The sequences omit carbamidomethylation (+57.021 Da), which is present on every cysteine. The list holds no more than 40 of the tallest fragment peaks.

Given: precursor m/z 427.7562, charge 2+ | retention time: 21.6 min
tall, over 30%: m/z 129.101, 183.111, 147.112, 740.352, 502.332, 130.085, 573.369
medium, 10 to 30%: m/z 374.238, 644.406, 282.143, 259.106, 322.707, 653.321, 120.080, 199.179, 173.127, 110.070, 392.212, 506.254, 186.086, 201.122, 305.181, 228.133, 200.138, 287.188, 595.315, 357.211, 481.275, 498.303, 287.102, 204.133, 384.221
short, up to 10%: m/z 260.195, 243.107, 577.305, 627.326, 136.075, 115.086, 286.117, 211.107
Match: [Gln->pyro-Glu]-QVAAKNLK
Est. probability: 0.99
Modified residues: cyclisation to pyroglutamate on the N-terminus; Molecular formula: C38H67N11O11; Calculated monoisotopic mass: 853.5022 Da; Bond coverage: 6 of 7; Taxon: Flavobacterium johnsoniae; Precursor neutral mass: 853.498 Da
Interpreted peaks:
129.101 y1-H2O+
130.085 y1-NH3+
147.112 y1+
183.111 a2+
200.138 int(AK)
211.107 b2+
228.133 int(NL)
260.195 y2+
282.143 b3+
287.188 y5++
322.707 y6++
357.211 y3-NH3+
374.238 y3+
481.275 b5+
502.332 y4+
573.369 y5+
577.305 b6-H2O+
595.315 b6+
644.406 y6+

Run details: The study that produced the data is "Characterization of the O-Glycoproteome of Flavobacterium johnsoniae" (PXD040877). The specimen is from Flavobacterium johnsoniae UW101. Recorded for this sample: strain: UW101; material: soluble fraction; extract: SDS-PAGE gel bands, trypsin digest. The peptides come from proteins digested with trypsin. Instrument of acquisition: Orbitrap Fusion Lumos.